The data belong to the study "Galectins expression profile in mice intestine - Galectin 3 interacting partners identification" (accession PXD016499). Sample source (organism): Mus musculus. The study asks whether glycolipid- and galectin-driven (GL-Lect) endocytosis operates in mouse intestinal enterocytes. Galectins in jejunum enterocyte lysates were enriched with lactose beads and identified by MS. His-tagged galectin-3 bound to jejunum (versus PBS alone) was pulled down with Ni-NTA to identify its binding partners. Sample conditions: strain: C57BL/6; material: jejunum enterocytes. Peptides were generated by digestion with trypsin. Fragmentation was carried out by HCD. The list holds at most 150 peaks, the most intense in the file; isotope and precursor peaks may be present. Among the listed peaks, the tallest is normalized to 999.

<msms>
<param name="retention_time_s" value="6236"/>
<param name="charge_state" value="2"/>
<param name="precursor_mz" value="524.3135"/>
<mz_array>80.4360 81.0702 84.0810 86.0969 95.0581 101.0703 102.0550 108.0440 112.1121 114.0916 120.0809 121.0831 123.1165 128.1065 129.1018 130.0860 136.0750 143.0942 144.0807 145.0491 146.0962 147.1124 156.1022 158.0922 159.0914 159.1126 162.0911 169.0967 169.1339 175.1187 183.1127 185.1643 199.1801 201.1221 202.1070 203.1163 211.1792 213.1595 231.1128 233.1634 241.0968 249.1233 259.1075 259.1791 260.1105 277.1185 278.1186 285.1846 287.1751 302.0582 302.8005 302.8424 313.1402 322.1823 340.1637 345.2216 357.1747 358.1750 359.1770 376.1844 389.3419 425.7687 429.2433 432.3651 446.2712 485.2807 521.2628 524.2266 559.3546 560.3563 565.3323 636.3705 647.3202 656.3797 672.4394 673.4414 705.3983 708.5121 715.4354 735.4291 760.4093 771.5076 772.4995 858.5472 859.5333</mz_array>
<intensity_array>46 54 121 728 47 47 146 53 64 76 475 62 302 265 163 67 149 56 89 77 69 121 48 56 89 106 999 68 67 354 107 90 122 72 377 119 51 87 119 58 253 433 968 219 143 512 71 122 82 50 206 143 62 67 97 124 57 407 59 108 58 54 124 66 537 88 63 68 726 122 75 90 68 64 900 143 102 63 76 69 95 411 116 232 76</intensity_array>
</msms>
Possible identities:
- (ac)-FSVLITGLR	85%
Modified residues: acetylation on the N-terminus
Formula: C49H82N12O13
Error: +0.0 ppm
Share of listed intensity explained: 59%
Backbone bonds with an ion: 7 of 8
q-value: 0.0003
Species: Mus musculus
Measured neutral mass: 1046.612 Da
Fragment ions: 175.1187 = y1+ | 345.2216 = y3+ | 446.2712 = y4+ | 559.3546 = y5+ | 672.4394 = y6+ | 771.5076 = y7+ | 858.5472 = y8+ | 277.1185 = b2+ | 376.1844 = b3+ | 158.0922 = y1-NH3+ | 429.2433 = y4-NH3+ | 259.1075 = b2-H2O+ | 358.1750 = b3-H2O+ | 162.0911 = a1+ | 249.1233 = a2+ | 185.1643 = VL-CO internal | 213.1595 = VL internal | 86.0969 = imm(L/I) | 120.0809 = imm(F) | 121.0831 = imm(F) isotope | 260.1105 = b2-H2O+ isotope | 359.1770 = b3-H2O+ isotope | 560.3563 = y5+ isotope | 673.4414 = y6+ isotope